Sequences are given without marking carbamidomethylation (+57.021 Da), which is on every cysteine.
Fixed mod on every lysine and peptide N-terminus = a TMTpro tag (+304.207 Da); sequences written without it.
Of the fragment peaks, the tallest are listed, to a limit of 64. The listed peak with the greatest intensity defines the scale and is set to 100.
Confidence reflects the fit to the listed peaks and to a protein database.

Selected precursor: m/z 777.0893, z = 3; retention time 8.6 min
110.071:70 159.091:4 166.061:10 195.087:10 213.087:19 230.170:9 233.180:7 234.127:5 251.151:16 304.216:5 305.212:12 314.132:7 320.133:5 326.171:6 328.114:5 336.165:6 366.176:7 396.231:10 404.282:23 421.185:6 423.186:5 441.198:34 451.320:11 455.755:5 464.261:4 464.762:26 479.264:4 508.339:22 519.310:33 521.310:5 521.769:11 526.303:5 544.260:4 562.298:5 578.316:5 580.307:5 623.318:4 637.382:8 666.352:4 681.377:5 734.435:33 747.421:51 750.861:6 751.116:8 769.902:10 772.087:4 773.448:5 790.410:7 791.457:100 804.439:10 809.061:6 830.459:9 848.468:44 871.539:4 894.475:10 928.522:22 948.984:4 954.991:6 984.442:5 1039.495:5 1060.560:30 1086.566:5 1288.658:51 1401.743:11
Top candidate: VDIDTPDIDIHGPEGK
Chance of being right: 0.99
Other possibilities: none found
Molecular formula: C90[13C]14H167N21[15N]4O34 | Calculated mass: 2328.2458 Da | Mass error: +0.1 ppm | Intensity explained: 74% | Bond coverage: 11 of 15 | From protein: Neuroblast differentiation-associated protein AHNAK (AHNAK, Q09666) | Location: 4096-4111 | Species: Homo sapiens | Measured neutral mass: 2328.246 Da
Fragment annotation: 791.46 = y5 | 110.07 = imm(H) | 1288.66 = b9 | 747.42 = b4 | 848.47 = b5 | 441.20 = PDID internal | 734.44 = y4 | 519.31 = b2 | 464.76 = y6(2+) | 404.28 = b1 | 928.52 = y6 | 508.34 = y2 | 213.09 = PD internal | 251.15 = IH internal | 305.21 = whole tag | 1401.74 = b10 | 451.32 = y1 | 195.09 = HG internal | 396.23 = y5(2+) | 769.90 = b11(2+) | 830.46 = b5-H2O | 637.38 = y3 | 366.18 = DIH internal | 314.13 = DTP internal | 421.19 = HGPE internal | 326.17 = PDI internal | 455.76 = y6-H2O(2+) | 773.45 = y5-H2O | 479.26 = IDIH internal

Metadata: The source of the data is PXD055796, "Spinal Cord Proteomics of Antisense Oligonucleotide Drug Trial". Species of origin: Homo sapiens. Post-mortem spinal cord tissue from C9orf72 ALS patients treated with the antisense oligonucleotide BIIB078, untreated C9orf72 ALS cases and controls was profiled by global proteomics to assess target engagement and proteome changes. Samples were TMT-multiplexed in two batches, each fractionated offline by high-pH reversed-phase chromatography. Urea lysis, LysC/trypsin digestion, HLB desalting, TMT labelling with a pooled internal standard per batch, high-pH reversed-phase offline fractionation, nano C18 180-min gradient, data-dependent HCD MS/MS on Orbitrap Astral. Sample details: run type: fraction series; material: spinal cord tissue; extract: high-pH reversed-phase peptide fraction; fraction: 60. The proteins had been digested by trypsin. Acquisition details: instrument Orbitrap Astral, fragmentation HCD.